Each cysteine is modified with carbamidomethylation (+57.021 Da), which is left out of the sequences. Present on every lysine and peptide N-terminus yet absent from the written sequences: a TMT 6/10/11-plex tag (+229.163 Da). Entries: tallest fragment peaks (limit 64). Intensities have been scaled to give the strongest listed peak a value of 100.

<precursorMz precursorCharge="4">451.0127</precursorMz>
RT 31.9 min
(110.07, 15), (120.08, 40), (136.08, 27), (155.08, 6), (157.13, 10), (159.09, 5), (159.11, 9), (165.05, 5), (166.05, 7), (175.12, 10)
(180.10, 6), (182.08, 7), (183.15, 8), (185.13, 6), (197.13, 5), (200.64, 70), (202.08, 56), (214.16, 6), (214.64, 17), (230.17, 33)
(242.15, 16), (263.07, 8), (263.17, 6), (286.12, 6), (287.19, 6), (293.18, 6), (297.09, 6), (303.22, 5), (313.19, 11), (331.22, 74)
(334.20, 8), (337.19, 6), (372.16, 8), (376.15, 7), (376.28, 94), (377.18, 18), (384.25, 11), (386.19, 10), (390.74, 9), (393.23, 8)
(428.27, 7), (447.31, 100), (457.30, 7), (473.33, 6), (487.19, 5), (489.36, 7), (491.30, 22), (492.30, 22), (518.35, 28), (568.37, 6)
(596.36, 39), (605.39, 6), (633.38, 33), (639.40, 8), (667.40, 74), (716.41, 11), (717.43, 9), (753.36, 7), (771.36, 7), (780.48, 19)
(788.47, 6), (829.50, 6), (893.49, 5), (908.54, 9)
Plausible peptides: {"TPPAAIQLM[Oxidation]DAAK": "99%"}
Molecular formula: C74[13C]8H139N17[15N]2O23S
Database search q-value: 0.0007
Residues whose order the peaks leave open: P3-A4, L8-M9
Labelled peaks: [(157.13, "int. AI-CO"), (185.13, "int. AI"), (214.16, "int. IQ-CO"), (230.17, "tag ion"), (242.15, "int. IQ"), (263.07, "int. M[Oxidation]D"), (303.22, "a1"), (313.19, "int. AIQ"), (331.22, "b1"), (337.19, "int. PPAA"), (376.15, "int. LM[Oxidation]D"), (376.28, "y1"), (428.27, "b2"), (447.31, "y2"), (518.35, "y3"), (568.37, "a4"), (596.36, "b4"), (633.38, "y4"), (639.40, "a5"), (667.40, "b5"), (716.41, "y5-CH4SO"), (780.48, "b6"), (829.50, "y6-CH4SO"), (893.49, "y6"), (908.54, "b7")]

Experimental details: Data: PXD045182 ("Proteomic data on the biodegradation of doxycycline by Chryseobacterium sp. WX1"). The analysed material came from Chryseobacterium sp. P567. Sample details: strain: WX1; material: cells; time: 24 h; medium: doxycycline degradation medium. Proteolytic enzyme: trypsin. Measured on Orbitrap Exploris 480 (HCD).